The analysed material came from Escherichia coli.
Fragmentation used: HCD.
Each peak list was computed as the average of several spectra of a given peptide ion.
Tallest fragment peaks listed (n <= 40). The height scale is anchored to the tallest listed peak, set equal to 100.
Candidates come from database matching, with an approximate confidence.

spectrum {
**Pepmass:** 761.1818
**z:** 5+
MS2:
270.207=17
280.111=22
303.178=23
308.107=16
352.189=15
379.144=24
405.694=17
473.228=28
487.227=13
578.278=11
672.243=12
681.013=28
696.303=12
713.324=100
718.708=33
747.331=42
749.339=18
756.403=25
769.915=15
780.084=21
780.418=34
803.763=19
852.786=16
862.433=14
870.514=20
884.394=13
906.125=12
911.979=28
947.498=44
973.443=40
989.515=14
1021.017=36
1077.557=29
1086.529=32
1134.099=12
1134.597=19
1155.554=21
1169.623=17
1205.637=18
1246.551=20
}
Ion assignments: y(7) 747.33 | y(8) +H 884.39 | y(17)²⁺ 911.98 | y(18)²⁺ +A 947.50 | y(19)²⁺ +M(+15.99) 1021.02 | y(19)³⁺ 681.01 | y(20)²⁺ +L 1077.56 | y(20)³⁺ 718.71 | y(21)²⁺ +L 1134.10 | y(21)³⁺ 756.40 | y(22)²⁺ +A 1169.62 | y(22)³⁺ 780.08 | y(23)³⁺ +A 803.76 | y(24)³⁺ +F 852.79 | y(25)³⁺ +C(+57.02) 906.13 | b(7) 713.32 | b(9) +PY 973.44 | b(10) +L 1086.53 | b(11) +C(+57.02) 1246.55 | b(7)-NH3 696.30 | internal C(+57.02)F-CO 280.11 | internal C(+57.02)F 308.11 | internal C(+57.02)FA 379.14 | y(22)³⁺ 13C 780.42 | y(21)²⁺ 13C 1134.60
Interpretation: FPDPAANPYLC(+57.02)FAALLM(+15.99)AGLDGIKNKIHPGEAMDK [highly likely, 90%]
PTMs: carbamidomethylation on C11 and oxidation on M17 | Calculated mass: 3800.8728 Da | Matched intensity: 73% | Bond coverage: 13 of 34 | From protein: Glutamine synthetase (glnA, P0A9C5) | Protein's organism: Escherichia coli | Stretches of unproven order: F1-N7, P8-Y9, G19-I27, P29-K35